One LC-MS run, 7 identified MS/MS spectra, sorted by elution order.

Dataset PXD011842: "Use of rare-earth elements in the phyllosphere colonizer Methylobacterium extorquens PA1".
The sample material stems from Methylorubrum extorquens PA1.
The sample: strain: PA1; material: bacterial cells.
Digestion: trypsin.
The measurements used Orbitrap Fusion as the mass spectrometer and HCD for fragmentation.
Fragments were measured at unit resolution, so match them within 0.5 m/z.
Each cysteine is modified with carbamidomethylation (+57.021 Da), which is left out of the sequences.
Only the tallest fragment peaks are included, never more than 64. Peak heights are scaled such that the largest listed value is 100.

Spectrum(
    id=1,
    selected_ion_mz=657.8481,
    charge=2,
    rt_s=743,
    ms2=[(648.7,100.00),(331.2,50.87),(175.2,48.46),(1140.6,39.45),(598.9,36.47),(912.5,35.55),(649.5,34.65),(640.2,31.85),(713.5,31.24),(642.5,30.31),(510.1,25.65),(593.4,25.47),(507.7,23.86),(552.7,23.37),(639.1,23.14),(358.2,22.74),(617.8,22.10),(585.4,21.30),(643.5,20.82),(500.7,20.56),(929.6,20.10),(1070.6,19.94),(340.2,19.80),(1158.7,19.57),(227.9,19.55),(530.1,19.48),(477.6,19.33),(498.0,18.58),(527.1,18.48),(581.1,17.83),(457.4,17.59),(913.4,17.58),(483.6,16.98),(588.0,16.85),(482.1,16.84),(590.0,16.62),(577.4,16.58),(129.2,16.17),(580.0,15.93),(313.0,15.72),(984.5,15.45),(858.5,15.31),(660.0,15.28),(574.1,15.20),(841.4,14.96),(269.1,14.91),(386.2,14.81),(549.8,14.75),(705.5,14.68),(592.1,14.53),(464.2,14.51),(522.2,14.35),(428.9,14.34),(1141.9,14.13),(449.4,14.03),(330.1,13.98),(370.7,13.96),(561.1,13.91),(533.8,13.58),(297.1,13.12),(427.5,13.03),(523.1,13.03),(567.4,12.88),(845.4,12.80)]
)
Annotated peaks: 175.2 -> y1 +R | 331.2 -> y2 +R | 858.5 -> y7 | 929.6 -> y8 +A | 129.2 -> b2 +GA | 386.2 -> b5 +VSA | 457.4 -> b6 +A | 585.4 -> b7 +Q | 984.5 -> b11 | 1140.6 -> b12 +R | 841.4 -> y7-NH3 | 912.5 -> y8-NH3 | 1070.6 -> y10-NH3 | 297.1 -> b4-H2O | 567.4 -> b7-H2O | 358.2 -> a5 | 648.7 -> prec-H2O^2+ | 913.4 -> y8-NH3 13C
What it could be:
- GAVSAAQAAQERR (very strong, 99%)

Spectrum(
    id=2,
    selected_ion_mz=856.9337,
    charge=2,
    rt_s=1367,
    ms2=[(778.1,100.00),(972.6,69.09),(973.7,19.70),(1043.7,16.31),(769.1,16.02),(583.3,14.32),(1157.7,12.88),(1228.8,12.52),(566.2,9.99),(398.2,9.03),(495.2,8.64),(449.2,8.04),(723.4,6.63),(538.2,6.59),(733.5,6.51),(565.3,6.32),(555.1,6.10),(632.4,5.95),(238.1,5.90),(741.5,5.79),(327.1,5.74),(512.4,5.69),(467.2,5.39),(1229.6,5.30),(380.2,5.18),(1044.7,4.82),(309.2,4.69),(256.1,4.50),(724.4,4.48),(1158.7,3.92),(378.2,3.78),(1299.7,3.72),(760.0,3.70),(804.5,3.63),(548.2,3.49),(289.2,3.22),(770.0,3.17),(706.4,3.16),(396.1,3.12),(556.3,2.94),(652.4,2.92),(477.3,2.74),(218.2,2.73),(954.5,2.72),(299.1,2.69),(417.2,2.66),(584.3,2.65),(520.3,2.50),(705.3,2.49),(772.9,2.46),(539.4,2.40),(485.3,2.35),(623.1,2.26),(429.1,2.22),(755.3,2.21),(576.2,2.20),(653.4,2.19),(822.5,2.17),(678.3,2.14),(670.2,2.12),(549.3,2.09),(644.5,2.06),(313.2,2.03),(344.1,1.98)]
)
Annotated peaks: 218.2 -> y2 +AK | 289.2 -> y3 +A | 417.2 -> y5 +GA | 632.4 -> y8 +GSA | 733.5 -> y9 +T | 972.6 -> y12 +PAA | 1043.7 -> y13 +A | 1157.7 -> y14 +N | 1228.8 -> y15 +A | 1299.7 -> y16 +A | 778.1 -> y19^2+ +PGT | 256.1 -> b3 +SAP | 313.2 -> b4 +G | 485.3 -> b6 +TA | 741.5 -> b9 +ANA | 954.5 -> y12-H2O | 769.1 -> y19-H2O^2+ | 652.4 -> b8-H2O | 723.4 -> b9-H2O | 973.7 -> y12 13C | 1044.7 -> y13 13C | 1158.7 -> y14 13C | 1229.6 -> y15 13C
What it could be:
- SAPGTAANAPAATGSAGAAAK (very strong, 99%)

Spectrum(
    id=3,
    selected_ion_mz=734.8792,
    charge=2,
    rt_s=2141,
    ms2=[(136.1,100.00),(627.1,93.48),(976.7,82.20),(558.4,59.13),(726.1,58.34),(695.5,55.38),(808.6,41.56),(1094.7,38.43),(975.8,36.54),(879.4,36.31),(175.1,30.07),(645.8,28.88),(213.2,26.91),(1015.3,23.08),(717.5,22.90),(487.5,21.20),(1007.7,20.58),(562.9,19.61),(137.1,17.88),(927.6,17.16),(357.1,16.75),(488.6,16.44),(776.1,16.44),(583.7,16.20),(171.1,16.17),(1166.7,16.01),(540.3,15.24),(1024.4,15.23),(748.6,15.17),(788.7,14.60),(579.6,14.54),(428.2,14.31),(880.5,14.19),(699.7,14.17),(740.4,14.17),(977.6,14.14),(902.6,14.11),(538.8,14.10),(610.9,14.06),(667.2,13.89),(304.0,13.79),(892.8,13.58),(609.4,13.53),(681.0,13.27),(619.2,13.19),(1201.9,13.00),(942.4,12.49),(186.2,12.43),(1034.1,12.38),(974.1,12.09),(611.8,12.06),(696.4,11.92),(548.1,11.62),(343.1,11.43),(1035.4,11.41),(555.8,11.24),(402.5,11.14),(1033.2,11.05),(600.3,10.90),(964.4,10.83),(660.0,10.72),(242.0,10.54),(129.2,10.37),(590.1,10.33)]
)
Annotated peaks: 175.1 -> y1 +R | 487.5 -> y4 +AIQ | 558.4 -> y5 +A | 695.5 -> y6 +H | 808.6 -> y7 +L | 879.4 -> y8 +A | 1007.7 -> y9 +Q | 1094.7 -> y10 +S | 548.1 -> y10^2+ | 627.1 -> y12^2+ +SA | 1166.7 -> b12 | 540.3 -> y5-H2O | 726.1 -> prec-H2O^2+ | 696.4 -> y6 13C | 880.5 -> y8 13C
What it could be:
- SESASQALHAAIQR (very strong, 99%)

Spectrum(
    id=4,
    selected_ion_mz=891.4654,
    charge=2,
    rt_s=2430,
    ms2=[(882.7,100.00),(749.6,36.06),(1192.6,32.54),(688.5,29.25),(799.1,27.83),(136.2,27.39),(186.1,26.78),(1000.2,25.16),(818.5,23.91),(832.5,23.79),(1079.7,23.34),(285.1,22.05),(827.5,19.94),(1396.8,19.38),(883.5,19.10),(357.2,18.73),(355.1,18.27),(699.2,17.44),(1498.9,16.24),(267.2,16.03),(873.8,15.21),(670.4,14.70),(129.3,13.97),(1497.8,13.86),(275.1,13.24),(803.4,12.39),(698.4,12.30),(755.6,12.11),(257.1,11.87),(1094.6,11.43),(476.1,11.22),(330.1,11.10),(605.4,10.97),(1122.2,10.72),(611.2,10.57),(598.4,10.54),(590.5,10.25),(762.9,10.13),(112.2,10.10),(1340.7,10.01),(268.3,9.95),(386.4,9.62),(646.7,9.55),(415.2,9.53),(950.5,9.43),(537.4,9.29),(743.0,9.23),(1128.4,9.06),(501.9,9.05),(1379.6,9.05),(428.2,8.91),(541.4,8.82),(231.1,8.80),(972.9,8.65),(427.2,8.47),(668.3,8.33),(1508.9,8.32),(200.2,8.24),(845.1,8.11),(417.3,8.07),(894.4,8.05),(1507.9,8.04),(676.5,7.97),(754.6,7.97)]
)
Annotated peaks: 275.1 -> y2 +QK | 688.5 -> y5 +RQE | 803.4 -> y6 +D | 950.5 -> y7 +F | 1079.7 -> y8 +E | 1192.6 -> y9 +L | 1396.8 -> y11 +GF | 699.2 -> y11^2+ | 1497.8 -> y12 +T | 749.6 -> y12^2+ | 799.1 -> y13^2+ +V | 186.1 -> b2 +GK | 285.1 -> b3 +V | 386.4 -> b4 +T | 590.5 -> b6 +GF | 832.5 -> b8 +LE | 1094.6 -> b10 +FD | 1507.9 -> b13 +RQE | 754.6 -> b13^2+ | 818.5 -> b14^2+ +Q | 267.2 -> b3-H2O | 257.1 -> y2-H2O or a3 | 670.4 -> y5-H2O or y10^2+ | 882.7 -> prec-H2O^2+ | 1508.9 -> b13 13C
What it could be:
- GKVTGFLEFDRQEQK (very strong, 99%)

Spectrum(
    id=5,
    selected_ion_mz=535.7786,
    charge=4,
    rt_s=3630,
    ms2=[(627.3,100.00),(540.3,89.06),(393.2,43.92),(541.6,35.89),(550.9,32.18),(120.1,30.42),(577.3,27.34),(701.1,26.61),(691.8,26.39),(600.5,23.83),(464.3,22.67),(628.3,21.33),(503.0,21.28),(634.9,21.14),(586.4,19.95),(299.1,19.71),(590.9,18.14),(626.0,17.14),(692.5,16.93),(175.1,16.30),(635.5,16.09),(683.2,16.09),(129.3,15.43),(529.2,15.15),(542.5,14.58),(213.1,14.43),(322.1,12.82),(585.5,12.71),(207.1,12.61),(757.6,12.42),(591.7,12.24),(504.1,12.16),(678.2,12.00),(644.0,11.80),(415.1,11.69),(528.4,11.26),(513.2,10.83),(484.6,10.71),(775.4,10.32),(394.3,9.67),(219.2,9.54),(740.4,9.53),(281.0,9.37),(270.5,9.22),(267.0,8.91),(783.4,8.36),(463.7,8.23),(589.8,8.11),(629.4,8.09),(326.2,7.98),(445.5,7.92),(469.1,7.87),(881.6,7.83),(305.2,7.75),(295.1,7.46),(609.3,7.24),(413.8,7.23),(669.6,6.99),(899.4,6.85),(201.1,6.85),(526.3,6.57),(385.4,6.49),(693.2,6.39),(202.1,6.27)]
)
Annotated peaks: 175.1 -> y1 +R | 322.1 -> y2 +F | 393.2 -> y3 +A | 540.3 -> y4 +F | 627.3 -> y5 +S | 740.4 -> y6 +L | 678.2 -> y13^2+ | 550.9 -> b11^2+ | 600.5 -> b12^2+ +V | 644.0 -> b13^2+ +S | 701.1 -> b14^2+ +N | 757.6 -> b15^2+ +L | 305.2 -> y2-NH3 | 609.3 -> y5-H2O | 213.1 -> b2-H2O | 326.2 -> b3-H2O | 881.6 -> b8-H2O | 541.6 -> b11-H2O^2+ | 634.9 -> b13-H2O^2+ | 120.1 -> Imm-F | 394.3 -> y3 13C | 628.3 -> y5 13C
What it could be:
- ETLPHAHISGGVSNLSFAFR (very strong, 99%)

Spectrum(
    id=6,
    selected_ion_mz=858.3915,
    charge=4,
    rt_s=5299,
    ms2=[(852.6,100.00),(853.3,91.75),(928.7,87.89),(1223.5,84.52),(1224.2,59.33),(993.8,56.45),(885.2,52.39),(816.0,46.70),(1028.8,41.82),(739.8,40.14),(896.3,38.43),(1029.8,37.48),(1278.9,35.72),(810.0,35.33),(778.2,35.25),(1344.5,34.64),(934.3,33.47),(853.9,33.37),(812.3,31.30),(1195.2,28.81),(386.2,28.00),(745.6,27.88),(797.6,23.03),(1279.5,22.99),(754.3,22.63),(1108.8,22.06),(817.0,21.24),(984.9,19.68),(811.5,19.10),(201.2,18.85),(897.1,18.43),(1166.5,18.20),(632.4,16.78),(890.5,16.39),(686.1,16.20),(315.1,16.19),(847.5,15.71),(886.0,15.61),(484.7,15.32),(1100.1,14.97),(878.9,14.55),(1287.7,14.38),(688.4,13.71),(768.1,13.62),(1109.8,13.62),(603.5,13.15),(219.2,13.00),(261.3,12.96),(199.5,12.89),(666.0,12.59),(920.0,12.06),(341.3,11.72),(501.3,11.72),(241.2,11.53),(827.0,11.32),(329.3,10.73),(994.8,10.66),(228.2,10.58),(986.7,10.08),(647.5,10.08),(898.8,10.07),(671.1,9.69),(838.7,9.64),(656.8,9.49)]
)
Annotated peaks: 484.7 -> y7^2+ | 754.3 -> y12^2+ | 885.2 -> y14^2+ +FD | 928.7 -> y15^2+ +S | 1028.8 -> y17^2+ +AE | 1108.8 -> y18^2+ +C | 739.8 -> y18^3+ | 778.2 -> y19^3+ +D | 1223.5 -> y21^2+ +GG | 816.0 -> y21^3+ | 896.3 -> y23^3+ +LQ | 228.2 -> b3 +VGA | 632.4 -> b7 | 745.6 -> b8 +L | 986.7 -> b10 +LQ | 1166.5 -> y19^2+ or b23-H2O^2+
What it could be:
- VGAGEAFLLQGGDCAESFDEHSADNIRDFFR (strong, 90%)

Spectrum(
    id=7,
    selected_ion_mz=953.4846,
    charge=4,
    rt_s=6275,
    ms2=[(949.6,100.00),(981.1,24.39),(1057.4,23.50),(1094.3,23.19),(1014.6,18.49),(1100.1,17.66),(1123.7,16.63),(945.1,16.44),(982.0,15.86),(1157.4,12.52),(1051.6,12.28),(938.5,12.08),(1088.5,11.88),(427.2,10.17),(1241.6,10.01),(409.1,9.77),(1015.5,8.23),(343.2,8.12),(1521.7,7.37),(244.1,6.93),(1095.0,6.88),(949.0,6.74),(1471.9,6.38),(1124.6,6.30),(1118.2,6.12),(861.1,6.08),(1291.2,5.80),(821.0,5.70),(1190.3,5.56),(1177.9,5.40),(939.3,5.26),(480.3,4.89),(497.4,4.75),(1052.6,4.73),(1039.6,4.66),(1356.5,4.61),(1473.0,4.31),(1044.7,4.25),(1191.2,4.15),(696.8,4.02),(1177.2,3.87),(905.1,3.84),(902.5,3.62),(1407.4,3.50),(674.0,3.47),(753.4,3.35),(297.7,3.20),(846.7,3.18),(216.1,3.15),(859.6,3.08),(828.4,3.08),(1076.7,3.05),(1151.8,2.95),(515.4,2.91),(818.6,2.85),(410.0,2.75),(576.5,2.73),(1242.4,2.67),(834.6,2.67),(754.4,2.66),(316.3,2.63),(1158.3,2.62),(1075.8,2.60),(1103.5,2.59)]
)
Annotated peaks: 576.5 -> y5 | 818.6 -> y7 +IE | 674.0 -> y12^2+ | 902.5 -> y17^2+ | 1044.7 -> y20^2+ +KGV | 1241.6 -> y23^2+ +ETY | 1356.5 -> y25^2+ +MV | 938.5 -> y26^3+ +T | 1014.6 -> y28^3+ +VE | 1100.1 -> y30^3+ +QQ | 1157.4 -> y32^3+ +TA | 244.1 -> b2 +QD | 343.2 -> b3 +V | 515.4 -> b5 +TA | 427.2 -> b4-NH3 | 753.4 -> b7-H2O | 216.1 -> a2
What it could be:
- QDVTAQQVETMVETYKGVIETGGGTIEKIESWGVK (strong, 90%)